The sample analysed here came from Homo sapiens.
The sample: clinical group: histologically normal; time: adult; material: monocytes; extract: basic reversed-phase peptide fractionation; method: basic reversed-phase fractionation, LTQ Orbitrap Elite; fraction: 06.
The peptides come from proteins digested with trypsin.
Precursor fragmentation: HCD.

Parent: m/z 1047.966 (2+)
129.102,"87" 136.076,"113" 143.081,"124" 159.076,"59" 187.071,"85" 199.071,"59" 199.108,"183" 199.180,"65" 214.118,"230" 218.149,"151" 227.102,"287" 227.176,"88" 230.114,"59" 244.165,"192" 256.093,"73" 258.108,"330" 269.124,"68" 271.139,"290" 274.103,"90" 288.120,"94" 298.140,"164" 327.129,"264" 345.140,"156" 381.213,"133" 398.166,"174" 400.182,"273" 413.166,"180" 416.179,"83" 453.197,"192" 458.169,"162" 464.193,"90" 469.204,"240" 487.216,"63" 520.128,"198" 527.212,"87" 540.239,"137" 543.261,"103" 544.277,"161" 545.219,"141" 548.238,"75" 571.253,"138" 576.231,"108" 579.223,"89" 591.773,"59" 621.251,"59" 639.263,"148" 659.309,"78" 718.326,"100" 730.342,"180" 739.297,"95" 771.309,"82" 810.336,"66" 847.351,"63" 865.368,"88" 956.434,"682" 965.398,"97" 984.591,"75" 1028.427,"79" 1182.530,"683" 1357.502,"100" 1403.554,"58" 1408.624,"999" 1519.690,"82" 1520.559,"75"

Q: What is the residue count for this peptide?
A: 19 residues.

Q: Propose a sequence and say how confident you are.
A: [Carbamyl]-VAGESAEPEPEPEADYYAK, probability 0.99

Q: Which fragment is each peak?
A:
218.149 → y2
381.213 → y3
544.277 → y4
659.309 → y5
730.342 → y6
956.434 → y8
1182.530 → y10
591.773 → y10++
1408.624 → y12
143.081 → b1
214.118 → b2
271.139 → b3
400.182 → b4
487.216 → b5
129.102 → y1-H2O
469.204 → b5-H2O
540.239 → b6-H2O
159.076 → int SA
187.071 → int GE
199.108 → int EP-CO
227.102 → int EP
256.093 → int GES-H2O
258.108 → int AGE
274.103 → int GES
288.120 → int ESA
298.140 → int AEP
345.140 → int AGES
413.166 → int PEAD
453.197 → int EPEP
576.231 → int PEADY
639.263 → int PEPEAD
739.297 → int PEADYY
136.076 → imm Y

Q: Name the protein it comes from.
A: Transforming growth factor beta-1 proprotein (TGFB1, P01137), residues 88 to 106.

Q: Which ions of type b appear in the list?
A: b1, b2, b3, b4 and b5.

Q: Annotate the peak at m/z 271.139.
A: The ion b3 gives the peak at m/z 271.139; it corresponds to the first 3 residues (VAG), charge 1+.